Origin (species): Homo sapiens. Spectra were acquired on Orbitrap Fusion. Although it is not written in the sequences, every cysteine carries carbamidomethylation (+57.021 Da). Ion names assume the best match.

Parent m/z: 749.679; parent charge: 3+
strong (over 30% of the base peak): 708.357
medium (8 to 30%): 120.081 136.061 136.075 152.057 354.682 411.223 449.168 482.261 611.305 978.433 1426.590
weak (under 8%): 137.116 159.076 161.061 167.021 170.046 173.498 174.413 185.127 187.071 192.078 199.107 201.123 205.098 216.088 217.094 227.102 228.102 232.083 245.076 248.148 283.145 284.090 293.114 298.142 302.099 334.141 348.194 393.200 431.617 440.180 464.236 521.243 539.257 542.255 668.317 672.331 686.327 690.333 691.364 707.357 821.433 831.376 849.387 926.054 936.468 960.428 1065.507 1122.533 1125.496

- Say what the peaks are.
  120.081,imm F
136.075,imm Y
159.076,int(GT)
185.127,y_1
187.071,int(GE)
199.107,int(PE-CO)
205.098,int(FG)
227.102,int(PE)
228.102,int(PE) M+1
245.076,int(ED)
248.148,b_2-H2O
284.090,int(EDG-H2O)
293.114,int(YE)
298.142,int(PEA)
302.099,int(EDG)
334.141,int(EFG)
354.682,y_6 2+
411.223,y_3
440.180,int(FYE)
449.168,int(FGED)
482.261,y_4
521.243,b_5-H2O
539.257,b_5
611.305,y_5
668.317,b_6-H2O
686.327,b_6
708.357,y_6
821.433,y_7
831.376,b_7-H2O
849.387,b_7
936.468,y_8
960.428,b_8-H2O
978.433,b_8
1065.507,y_9
1122.533,y_10
1125.496,b_9
1426.590,b_12

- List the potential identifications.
  K[Label:13C(6)15N(2)]EDGTFYEFGEDIPEAPER[Label:13C(6)15N(4)], 99%

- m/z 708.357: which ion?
  The signal at m/z 708.357 is annotated y_6: the last 6 residues (PEAPER), charge 1+.

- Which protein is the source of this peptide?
  Asparagine--tRNA ligase, cytoplasmic (NARS1, O43776), residues 407 to 425.